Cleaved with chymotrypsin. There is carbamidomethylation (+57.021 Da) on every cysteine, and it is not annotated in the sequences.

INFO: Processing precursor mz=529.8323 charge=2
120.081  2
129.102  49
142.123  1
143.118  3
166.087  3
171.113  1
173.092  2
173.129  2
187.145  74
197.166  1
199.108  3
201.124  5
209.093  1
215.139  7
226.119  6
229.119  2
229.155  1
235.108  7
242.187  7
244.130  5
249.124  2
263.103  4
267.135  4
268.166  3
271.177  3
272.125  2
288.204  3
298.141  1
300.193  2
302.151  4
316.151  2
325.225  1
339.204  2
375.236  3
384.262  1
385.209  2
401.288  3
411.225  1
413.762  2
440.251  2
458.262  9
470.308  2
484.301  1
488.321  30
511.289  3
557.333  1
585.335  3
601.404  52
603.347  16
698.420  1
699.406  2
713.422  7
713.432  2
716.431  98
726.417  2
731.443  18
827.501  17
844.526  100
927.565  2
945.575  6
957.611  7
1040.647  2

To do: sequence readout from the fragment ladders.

Precursor m/z 529.8323 at 2+ works out to 1057.650 Da neutral mass.

y series read C-terminus first; origin at water plus a proton (19.018):
y2 288.204: +269.186 = maybe L/I + R; order not shown
y3 401.288: +113.084 = L/I
y4 488.321: +87.033 = S
y5 601.404: +113.083 = L/I
y6 716.431: +115.027 = D
y7 844.526: +128.095 = K
y8 957.611: +113.085 = L/I
The gap from the last y ion to the whole peptide (MH+) is 101.05, which corresponds to T

From a start of one proton (1.007), the b ions read from the N-terminal end:
b2 215.139: +214.132 = maybe L/I + T; order not shown
b4 458.262: +243.123 = maybe D + K, or R + S; order not shown
b(n) 927.565: +469.303 = a gap of unknown composition
Step from the last b ion to MH+ less water: 113.08 = L/I

The complement of y 288.204 lies 156.10 from b 927.565: R

The matching sequence is TLKDISIRL, which has a calculated mass of 1057.650 Da. The steps do not tell L from I, so the letters chosen there are not shown by the ladders.

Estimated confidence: almost certain
Labelled peaks: 173.129 IS-28 internal; 187.145 a2; 201.124 IS internal; 215.139 b2; 229.119 DI internal; 242.187 LK internal; 244.130 KD internal; 271.177 y2-17; 288.204 y2; 298.141 DIS-18 internal; 316.151 DIS internal; 325.225 b3-18; 384.262 y3-17; 401.288 y3; 413.762 y7-18(2+); 440.251 b4-18; 458.262 b4; 470.308 y4-18; 488.321 y4; 601.404 y5; 698.420 y6-18; 699.406 y6-17; 716.431 y6; 827.501 y7-17; 844.526 y7; 927.565 b8; 957.611 y8